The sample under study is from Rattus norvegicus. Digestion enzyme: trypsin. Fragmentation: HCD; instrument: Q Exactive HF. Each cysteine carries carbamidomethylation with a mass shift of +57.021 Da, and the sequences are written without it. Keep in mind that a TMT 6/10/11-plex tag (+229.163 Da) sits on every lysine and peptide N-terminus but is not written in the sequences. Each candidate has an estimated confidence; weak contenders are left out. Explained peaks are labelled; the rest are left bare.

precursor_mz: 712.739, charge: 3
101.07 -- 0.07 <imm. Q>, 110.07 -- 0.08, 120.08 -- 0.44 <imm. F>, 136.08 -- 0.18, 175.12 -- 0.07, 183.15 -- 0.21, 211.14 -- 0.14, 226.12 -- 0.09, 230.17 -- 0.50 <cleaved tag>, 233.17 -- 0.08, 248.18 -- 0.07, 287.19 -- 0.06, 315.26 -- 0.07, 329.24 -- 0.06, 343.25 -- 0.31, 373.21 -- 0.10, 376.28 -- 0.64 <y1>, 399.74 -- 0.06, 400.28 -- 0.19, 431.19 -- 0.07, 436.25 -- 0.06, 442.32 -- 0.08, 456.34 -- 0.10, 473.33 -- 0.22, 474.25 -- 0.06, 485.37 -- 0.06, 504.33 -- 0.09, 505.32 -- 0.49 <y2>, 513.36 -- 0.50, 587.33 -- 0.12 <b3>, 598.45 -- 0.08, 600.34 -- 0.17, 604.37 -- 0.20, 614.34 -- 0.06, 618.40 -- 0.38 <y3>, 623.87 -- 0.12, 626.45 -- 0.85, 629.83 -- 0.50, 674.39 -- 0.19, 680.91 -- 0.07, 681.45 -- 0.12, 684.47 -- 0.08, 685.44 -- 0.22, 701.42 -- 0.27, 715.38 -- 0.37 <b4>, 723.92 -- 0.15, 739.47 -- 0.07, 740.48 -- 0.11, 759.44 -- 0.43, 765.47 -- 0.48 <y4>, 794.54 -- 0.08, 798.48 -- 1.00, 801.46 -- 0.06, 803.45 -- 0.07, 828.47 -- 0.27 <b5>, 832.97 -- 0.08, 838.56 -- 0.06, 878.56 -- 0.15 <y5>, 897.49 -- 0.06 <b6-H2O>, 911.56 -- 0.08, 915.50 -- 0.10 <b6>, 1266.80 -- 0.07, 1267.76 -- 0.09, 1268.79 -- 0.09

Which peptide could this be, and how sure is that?
DEIQISTGNALFIEK (99%)

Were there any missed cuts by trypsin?
None present.

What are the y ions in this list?
y1, y2, y3, y4 and y5.

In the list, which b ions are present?
b3, b4, b5 and b6.

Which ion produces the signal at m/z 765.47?
It is y4 at m/z 765.47: the last 4 residues (FIEK), charge 1+.